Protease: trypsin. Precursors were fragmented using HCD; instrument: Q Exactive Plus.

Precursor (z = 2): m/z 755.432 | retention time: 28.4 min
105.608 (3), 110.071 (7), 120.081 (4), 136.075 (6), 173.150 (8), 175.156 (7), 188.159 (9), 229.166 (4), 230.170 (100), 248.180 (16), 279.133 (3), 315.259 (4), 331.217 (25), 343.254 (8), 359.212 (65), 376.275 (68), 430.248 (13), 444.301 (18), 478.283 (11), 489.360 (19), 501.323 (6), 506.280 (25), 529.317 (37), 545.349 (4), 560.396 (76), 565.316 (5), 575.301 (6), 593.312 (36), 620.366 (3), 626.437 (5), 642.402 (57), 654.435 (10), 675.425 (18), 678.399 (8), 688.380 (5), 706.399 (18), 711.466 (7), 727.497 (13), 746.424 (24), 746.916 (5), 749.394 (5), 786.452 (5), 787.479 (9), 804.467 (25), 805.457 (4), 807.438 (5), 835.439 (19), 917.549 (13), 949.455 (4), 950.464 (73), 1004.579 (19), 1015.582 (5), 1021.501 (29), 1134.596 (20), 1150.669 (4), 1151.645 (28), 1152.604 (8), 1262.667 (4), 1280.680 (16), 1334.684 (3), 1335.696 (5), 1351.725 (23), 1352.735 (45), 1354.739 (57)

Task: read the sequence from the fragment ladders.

Precursor m/z 755.432 at 2+ works out to 1508.849 Da neutral mass.

y ladder, read from the C-terminal end, beginning with water plus a proton (19.018):
y1 376.275: +357.257 = K(+229.16)
y2 489.360: +113.085 = L/I
y3 560.396: +71.036 = A
y4 675.425: +115.029 = D
y5 804.467: +129.042 = E
y6 917.549: +113.082 = L/I
y7 1004.579: +87.030 = S
y8 1151.645: +147.066 = F
Last y ion to MH+: 358.21 = E with the terminal +229.16

b series, read from the N-terminus, beginning at a proton (1.007):
b1 359.212: +358.205 = E with the terminal +229.16
b2 506.280: +147.068 = F
b3 593.312: +87.032 = S
b4 706.399: +113.087 = L/I
b5 835.439: +129.040 = E
b6 950.464: +115.025 = D
b7 1021.501: +71.037 = A
b8 1134.596: +113.095 = L/I
MH+ - H2O - last b ion: 357.25 = K(+229.16)

The peptide matched here is [TMT6plex]-EFSIEDALK[TMT6plex]; its mass is calculated as 1508.849 Da. Note that the steps do not separate L from I.

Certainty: 0.99
Annotated peaks: 120.081 is F immonium, 230.170 is intact tag, 331.217 is a1, 359.212 is b1, 376.275 is y1, 478.283 is a2, 489.360 is y2, 506.280 is b2, 560.396 is y3, 565.316 is a3, 575.301 is b3-H2O, 593.312 is b3, 675.425 is y4, 678.399 is a4, 688.380 is b4-H2O, 706.399 is b4, 746.424 is prec-H2O 2+, 746.916 is prec-NH3 2+, 786.452 is y5-H2O, 804.467 is y5, 807.438 is a5, 835.439 is b5, 917.549 is y6, 950.464 is b6, 1004.579 is y7, 1021.501 is b7, 1134.596 is b8, 1151.645 is y8